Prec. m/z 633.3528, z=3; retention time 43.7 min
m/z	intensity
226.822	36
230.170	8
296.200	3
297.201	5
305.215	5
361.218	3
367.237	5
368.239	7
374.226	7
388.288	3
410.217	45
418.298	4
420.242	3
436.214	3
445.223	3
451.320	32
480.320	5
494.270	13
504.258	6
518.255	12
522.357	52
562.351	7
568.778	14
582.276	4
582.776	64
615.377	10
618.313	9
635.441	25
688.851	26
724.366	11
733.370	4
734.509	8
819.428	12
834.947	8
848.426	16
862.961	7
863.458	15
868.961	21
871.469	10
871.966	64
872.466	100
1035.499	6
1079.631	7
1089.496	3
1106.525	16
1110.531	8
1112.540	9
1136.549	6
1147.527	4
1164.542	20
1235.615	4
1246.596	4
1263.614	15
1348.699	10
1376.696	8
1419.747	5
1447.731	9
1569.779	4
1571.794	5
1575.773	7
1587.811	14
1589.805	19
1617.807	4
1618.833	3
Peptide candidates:
- (+304.21)-GRGQ(+0.98)DSEEVIAK(+304.21) | 90%
Formula: C68[13C]14H138N18[15N]4O28; Theoretical neutral mass: 1897.0402 Da; Precursor mass error: -1.9 ppm; Share of listed intensity explained: 44%; Backbone bonds with an ion: 6 of 11; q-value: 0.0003; Observed mass: 1897.037 Da; Stretches of unproven order: G1-D5, S6-E7
Identified fragments:
582.78: b8++
522.36: y2
410.22: b5++
451.32: y1
688.85: b10++
635.44: y3
1164.54: b8
1263.61: b9
518.26: b7++
819.43: b5
724.37: b11++
1348.70: a10
1447.73: b11
734.51: y4
1376.70: b10
1079.63: y7
1035.50: b7
1136.55: a8
305.22: tag ion
1419.75: a11
1147.53: b8-NH3
1246.60: b9-NH3
1235.62: a9
445.22: b6-NH3++

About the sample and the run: Digested with trypsin. What were the spectra measured on? Orbitrap Fusion Lumos.